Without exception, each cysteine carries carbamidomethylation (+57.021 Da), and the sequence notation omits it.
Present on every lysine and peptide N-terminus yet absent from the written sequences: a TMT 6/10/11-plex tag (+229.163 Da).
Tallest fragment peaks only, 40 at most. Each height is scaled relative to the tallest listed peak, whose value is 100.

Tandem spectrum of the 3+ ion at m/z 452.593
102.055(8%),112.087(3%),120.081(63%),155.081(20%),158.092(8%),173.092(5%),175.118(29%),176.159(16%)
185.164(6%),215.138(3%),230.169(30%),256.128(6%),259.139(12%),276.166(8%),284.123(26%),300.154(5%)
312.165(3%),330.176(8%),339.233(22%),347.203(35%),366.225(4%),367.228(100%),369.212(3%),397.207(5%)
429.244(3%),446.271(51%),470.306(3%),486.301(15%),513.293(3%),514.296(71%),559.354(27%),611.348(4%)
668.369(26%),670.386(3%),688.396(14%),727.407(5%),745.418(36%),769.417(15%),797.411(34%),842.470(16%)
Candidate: HFPGEIVATR, probability 99%
Modifications: only the fixed ones
Formula: C59[13C]4H99N16[15N]O16
Share of listed intensity explained: 94%
Backbone bonds with an ion: 9 of 9
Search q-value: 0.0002
Protein: glutamine--fructose-6-phosphate transaminase (isomerizing) (NEMVEDRAFT_v1g175439, A7SXV0)
Position in protein: 187-196
Observed mass: 1354.757 Da
Explained peaks:
102.055  imm. E
112.087  imm. R-17
120.081  imm. F
155.081  internal-PG
158.092  y1-17
173.092  internal-AT
175.118  y1
230.169  intact tag
259.139  y2-17
276.166  y2
284.123  internal-PGE
300.154  internal-GEI
330.176  y3-17
339.233  a1
347.203  y3
367.228  b1
397.207  internal-PGEI
429.244  y4-17
446.271  y4
486.301  a2
514.296  b2
559.354  y5
611.348  b3
668.369  b4
670.386  y6-18
688.396  y6
727.407  y7-18
745.418  y7
769.417  a5
797.411  b5
842.470  y8

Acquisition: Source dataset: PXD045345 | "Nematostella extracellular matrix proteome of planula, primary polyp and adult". Sample species: Nematostella vectensis. Sample conditions: material: decellularized mesoglea (extracellular matrix). Proteolysis was carried out with trypsin. These spectra were measured on Q Exactive.